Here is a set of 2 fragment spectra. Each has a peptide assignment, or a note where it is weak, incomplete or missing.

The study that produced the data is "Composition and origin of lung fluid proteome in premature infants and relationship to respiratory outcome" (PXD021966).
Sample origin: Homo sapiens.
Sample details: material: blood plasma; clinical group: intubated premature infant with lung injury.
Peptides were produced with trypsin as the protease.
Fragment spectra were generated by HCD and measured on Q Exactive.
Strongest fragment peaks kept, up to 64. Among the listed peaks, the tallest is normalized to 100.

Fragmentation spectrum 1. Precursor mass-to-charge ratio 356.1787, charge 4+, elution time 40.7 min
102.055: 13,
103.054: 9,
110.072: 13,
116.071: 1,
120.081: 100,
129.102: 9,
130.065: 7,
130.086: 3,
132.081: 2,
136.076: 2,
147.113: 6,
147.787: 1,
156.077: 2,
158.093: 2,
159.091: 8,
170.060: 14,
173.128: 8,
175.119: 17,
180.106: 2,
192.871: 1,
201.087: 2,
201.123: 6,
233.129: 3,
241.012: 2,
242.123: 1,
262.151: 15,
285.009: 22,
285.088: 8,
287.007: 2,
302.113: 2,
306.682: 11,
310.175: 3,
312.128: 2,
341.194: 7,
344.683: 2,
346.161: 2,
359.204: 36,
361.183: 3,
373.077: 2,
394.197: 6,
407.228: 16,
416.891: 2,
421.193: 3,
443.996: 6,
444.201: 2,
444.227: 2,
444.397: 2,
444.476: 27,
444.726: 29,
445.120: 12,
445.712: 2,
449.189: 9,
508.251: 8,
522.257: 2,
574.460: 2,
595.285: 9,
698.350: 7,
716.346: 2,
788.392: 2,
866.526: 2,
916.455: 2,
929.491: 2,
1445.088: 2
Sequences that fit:
1. SSHHPGIAEFPSR | 99%
Matched intensity: 45%
Organism: Homo sapiens
Observed mass: 1420.686 Da
Ion assignments:
- 102.055: imm. E
- 110.072: imm. H
- 120.081: imm. F
- 158.093: y1-NH3
- 175.119: y1
- 180.106: y3^2+
- 201.087: internal-AE
- 262.151: y2
- 312.128: b3
- 341.194: y3-H2O
- 359.204: y3
- 394.197: b8^2+
- 421.193: a4
- 449.189: b4
- 716.346: b7

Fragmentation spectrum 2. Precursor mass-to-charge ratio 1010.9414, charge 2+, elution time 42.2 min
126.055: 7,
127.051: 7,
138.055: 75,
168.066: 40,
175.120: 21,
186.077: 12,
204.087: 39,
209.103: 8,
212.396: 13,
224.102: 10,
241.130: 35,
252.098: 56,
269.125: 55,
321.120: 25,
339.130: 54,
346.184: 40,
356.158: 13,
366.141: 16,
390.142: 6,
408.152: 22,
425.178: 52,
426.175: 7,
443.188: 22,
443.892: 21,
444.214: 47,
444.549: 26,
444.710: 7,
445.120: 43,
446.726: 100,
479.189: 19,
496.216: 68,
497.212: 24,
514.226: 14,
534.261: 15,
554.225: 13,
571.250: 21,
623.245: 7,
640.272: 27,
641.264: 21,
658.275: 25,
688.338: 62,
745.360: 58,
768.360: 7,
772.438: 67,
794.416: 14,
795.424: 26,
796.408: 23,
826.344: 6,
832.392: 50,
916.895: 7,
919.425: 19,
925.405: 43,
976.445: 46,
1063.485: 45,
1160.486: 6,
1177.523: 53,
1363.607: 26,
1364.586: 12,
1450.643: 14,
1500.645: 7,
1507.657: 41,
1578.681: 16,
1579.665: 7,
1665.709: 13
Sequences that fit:
1. [Carbamidomethyl]-NPSSAGSWNSGSSGPGSTGNR | 70%
2. none of these | 30%
Observed mass: 2019.868 Da
Ion assignments:
- 175.120: y1
- 241.130: a2
- 252.098: b2-NH3
- 269.125: b2
- 339.130: b3-NH3
- 346.184: y3
- 356.158: b3
- 425.178: b4-H2O
- 443.188: b4
- 496.216: b5-H2O
- 514.226: b5
- 534.261: y5
- 554.225: b6-NH3
- 571.250: b6
- 640.272: b7-H2O
- 658.275: b7
- 688.338: y7
- 745.360: y8
- 826.344: b8-H2O
- 832.392: y9
- 916.895: y20-NH3^2+
- 919.425: y10
- 925.405: y20^2+
- 976.445: y11
- 1063.485: y12
- 1160.486: y13-NH3
- 1177.523: y13
- 1363.607: y14
- 1450.643: y15
- 1507.657: y16
- 1578.681: y17
- 1665.709: y18